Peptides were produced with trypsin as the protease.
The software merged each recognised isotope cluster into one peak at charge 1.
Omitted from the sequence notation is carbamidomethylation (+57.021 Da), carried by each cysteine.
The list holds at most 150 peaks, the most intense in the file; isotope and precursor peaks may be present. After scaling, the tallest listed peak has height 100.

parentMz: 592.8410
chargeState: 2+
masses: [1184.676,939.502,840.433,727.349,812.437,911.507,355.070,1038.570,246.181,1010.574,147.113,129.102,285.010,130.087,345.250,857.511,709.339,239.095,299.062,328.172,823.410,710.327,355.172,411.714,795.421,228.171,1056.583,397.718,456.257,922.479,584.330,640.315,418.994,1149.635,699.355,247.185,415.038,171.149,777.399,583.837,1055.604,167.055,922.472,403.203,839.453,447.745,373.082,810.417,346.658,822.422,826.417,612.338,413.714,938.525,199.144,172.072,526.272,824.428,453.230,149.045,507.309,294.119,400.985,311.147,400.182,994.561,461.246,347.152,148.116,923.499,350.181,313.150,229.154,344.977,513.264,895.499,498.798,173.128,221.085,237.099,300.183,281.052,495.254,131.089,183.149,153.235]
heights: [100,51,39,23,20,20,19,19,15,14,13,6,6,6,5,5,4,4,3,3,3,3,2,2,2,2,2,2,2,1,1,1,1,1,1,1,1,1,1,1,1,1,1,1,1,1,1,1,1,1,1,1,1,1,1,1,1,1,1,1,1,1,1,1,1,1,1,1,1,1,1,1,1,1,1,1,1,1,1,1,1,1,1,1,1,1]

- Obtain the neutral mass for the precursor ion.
  Computed: 1183.667 Da. Method: (m/z − 1.00728) × 2.

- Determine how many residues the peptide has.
  Residue count: 11.

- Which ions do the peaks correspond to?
  147.113 -> y1; 246.181 -> y2; 345.250 -> y3; 857.511 -> y8; 507.309 -> y9^2; 172.072 -> b2; 328.172 -> b3; 526.272 -> b5; 640.315 -> b6; 727.349 -> b7; 840.433 -> b8; 939.502 -> b9; 1038.570 -> b10; 129.102 -> y1-H2O; 130.087 -> y1-NH3; 228.171 -> y2-H2O; 229.154 -> y2-NH3; 498.798 -> y9-NH3^2; 311.147 -> b3-NH3; 709.339 -> b7-H2O; 710.327 -> b7-NH3; 355.172 -> b7-H2O^2; 822.422 -> b8-H2O; 823.410 -> b8-NH3; 411.714 -> b8-H2O^2; 922.479 -> b9-NH3; 461.246 -> b9-H2O^2; 699.355 -> a7; 812.437 -> a8; 911.507 -> a9; 1010.574 -> a10; 583.837 -> parent-H2O^2; 584.330 -> parent-NH3^2; 1184.676 -> parent; 171.149 -> internal-VV-CO; 199.144 -> internal-VV; 313.150 -> internal-PTN; 400.182 -> internal-PTNS; 513.264 -> internal-PTNSI; 612.338 -> internal-PTNSIV; 131.089 -> y1-NH3 iso1; 148.116 -> y1 iso1; 247.185 -> y2 iso1

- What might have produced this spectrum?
  GNRPTNSIVVK, firm

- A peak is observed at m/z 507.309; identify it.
  The m/z 507.309 peak is y9^2, meaning the last 9 residues (RPTNSIVVK), charge 2+.

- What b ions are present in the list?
  b2, b3, b5, b6, b7, b8, b9 and b10.